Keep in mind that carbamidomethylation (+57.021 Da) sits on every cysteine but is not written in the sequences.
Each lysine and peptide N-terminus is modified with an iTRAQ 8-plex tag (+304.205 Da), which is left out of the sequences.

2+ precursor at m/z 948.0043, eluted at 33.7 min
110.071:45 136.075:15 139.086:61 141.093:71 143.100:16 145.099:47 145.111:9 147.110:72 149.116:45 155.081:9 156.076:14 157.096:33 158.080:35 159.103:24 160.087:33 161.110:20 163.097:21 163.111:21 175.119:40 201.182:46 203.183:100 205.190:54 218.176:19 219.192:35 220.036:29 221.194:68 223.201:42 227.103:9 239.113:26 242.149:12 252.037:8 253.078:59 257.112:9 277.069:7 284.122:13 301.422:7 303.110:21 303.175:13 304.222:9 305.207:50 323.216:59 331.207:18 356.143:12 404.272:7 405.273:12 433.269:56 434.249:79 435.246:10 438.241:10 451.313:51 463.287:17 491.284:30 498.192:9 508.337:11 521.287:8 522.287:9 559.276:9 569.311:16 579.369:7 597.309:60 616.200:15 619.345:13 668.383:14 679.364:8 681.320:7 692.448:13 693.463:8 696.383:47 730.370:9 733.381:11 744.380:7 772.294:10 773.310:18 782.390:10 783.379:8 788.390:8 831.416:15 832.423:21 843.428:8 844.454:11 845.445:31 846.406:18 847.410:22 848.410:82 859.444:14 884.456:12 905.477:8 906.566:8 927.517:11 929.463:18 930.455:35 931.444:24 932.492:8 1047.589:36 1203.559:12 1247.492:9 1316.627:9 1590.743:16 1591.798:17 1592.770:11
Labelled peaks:
305.207,cleaved tag
451.313,y(1)
463.287,a(1)
491.284,b(1)
579.369,y(2)
619.345,b(2)
692.448,y(3)
733.381,b(3)
848.410,b(4)
1047.589,y(6)
1203.559,b(7)
1316.627,b(8)
ID: WQNDPEELQK
Reliability: very likely, 85%
Alternatives: another sequence or form [long shot, 15%]
PTMs: only the fixed ones
Elemental formula: C70[13C]14H131N21[15N]2O26
Mass error: -5.6 ppm
Cleavages seen: 7 of 9
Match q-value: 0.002
From protein: Putative Niemann-Pick C1 protein isoform X4 (C7M84_009795, A0A3R7QPB7)
Protein positions: 444-453
Organism: Penaeus vannamei
Observed mass: 1893.994 Da
Residues whose order the peaks leave open: P5-E7

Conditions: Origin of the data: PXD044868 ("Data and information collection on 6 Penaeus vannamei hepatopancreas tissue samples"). Sample organism: Penaeus vannamei. Recorded for this sample: material: hepatopancreas; treatment: white spot syndrome virus infection; time: 12 h post infection. Digestion protease: trypsin. The instrument used was Q Exactive HF.